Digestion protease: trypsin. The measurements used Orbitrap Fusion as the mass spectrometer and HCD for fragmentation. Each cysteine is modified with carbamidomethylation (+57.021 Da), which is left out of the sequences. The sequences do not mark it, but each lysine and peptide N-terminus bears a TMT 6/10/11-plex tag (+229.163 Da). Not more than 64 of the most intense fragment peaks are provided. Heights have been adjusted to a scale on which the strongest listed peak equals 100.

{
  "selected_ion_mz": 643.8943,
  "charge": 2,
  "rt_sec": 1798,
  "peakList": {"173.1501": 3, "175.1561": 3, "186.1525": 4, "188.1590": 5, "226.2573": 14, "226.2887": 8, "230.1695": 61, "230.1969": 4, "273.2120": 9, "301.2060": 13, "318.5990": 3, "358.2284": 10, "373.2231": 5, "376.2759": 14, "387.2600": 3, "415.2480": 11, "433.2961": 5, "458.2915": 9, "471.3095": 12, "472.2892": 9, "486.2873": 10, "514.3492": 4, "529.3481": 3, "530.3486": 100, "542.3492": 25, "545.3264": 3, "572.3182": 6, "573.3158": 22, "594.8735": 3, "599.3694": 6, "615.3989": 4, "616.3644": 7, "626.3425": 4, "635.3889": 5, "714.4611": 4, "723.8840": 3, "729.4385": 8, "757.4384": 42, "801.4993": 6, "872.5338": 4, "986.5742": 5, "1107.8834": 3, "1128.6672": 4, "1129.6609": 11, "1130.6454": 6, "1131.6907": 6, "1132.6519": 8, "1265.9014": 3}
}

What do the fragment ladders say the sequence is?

Precursor m/z 643.8943, charge 2+, neutral mass 1285.774 Da.

Beginning at water plus a proton (19.018), read the y ions from the C-terminus:
y1 376.2759: +357.2581 = K(+229.16)
y2 433.2961: +57.0202 = G
y3 530.3486: +97.0525 = P
y5 714.4611: +184.1125 = a gap, perhaps A + L/I
y6 801.4993: +87.0382 = S
y7 872.5338: +71.0345 = A
y8 986.5742: +114.0404 = N
From: last y ion; to: whole peptide (MH+); difference: 300.21 = A with the terminal +229.16

b ladder from the N-terminus, baseline proton = 1.007:
b1 301.2060: +300.1987 = A with the terminal +229.16
b2 415.2480: +114.0420 = N
b3 486.2873: +71.0393 = A
b4 573.3158: +87.0285 = S
b6 757.4384: +184.1226 = a gap, perhaps A + L/I
The last b ion falls 511.33 short of MH+ minus water, which corresponds to a gap, not read here

These singly charged ions give only part of the sequence: ANAS[184.1226]PGK.

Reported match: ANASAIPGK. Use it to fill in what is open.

184.1226: AI, 184.121 by calculation
Total: 1285.776 Da calculated, 1285.774 Da from the precursor.

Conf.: 0.99
Matched peaks: 376.28 y1+; 433.30 y2+; 530.35 y3+; 714.46 y5+; 801.50 y6+; 872.53 y7+; 986.57 y8+; 301.21 b1+; 415.25 b2+; 486.29 b3+; 573.32 b4+; 757.44 b6+; 626.34 b5-H2O+; 273.21 a1+; 458.29 a3+; 729.44 a6+; 230.17 cleaved tag